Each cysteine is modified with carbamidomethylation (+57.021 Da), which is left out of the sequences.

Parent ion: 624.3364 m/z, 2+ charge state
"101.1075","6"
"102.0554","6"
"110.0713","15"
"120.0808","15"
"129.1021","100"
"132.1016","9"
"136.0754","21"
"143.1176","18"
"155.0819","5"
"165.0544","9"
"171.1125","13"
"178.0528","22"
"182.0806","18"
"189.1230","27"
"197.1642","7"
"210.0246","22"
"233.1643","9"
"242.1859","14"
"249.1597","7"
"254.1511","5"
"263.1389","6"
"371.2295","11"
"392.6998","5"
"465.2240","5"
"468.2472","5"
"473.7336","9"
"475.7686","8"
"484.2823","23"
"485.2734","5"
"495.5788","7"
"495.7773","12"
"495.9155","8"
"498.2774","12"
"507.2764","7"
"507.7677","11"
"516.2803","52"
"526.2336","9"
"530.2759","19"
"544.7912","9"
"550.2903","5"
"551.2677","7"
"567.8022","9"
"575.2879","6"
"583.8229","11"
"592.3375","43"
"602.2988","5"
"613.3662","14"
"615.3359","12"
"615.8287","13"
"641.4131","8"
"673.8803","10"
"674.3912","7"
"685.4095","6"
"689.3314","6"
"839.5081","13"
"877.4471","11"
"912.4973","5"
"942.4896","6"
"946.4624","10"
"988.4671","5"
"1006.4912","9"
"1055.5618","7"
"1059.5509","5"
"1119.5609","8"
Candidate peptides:
- KLENKM[+15.9949]EGIGL: 99%
PTMs: oxidation on M6 | Chemical formula: C53H94N14O18S | Calculated monoisotopic mass: 1246.6591 Da | Error: -0.7 ppm | Backbone bonds with an ion: 8 of 10 | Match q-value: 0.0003 | Source protein: PRA1 family protein 3 (ARL6IP5, O75915) | Organism: Homo sapiens | Precursor neutral mass: 1246.658 Da | Residues whose order the peaks leave open: M6-G8
Peak assignments:
* 101.1075 = a1
* 102.0554 = E immonium
* 132.1016 = y1
* 171.1125 = y2-H2O
* 189.1230 = y2
* 242.1859 = b2
* 371.2295 = b3
* 465.2240 = b8-NH3^2
* 468.2472 = b4-NH3
* 473.7336 = b8^2
* 485.2734 = b4
* 530.2759 = b9^2
* 592.3375 = p-CH4SO^2
* 613.3662 = b5
* 615.3359 = p-H2O^2
* 615.8287 = p-NH3^2
* 877.4471 = y8
* 942.4896 = y9-CH4SO
* 946.4624 = b8
* 988.4671 = y9-H2O
* 1006.4912 = y9
* 1059.5509 = b9
* 1119.5609 = y10

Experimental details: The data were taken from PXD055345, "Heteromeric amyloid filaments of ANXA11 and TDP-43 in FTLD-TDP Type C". The material is from Homo sapiens. Experimental condition: material: prefrontal cortex, sarkosyl-insoluble filament extract; clinical group: FTLD-TDP type C; extract: sarkosyl-insoluble, chymotrypsin digest; fraction: 2. The enzyme used for digestion was chymotrypsin. Spectra from Q Exactive Plus, fragmentation method HCD.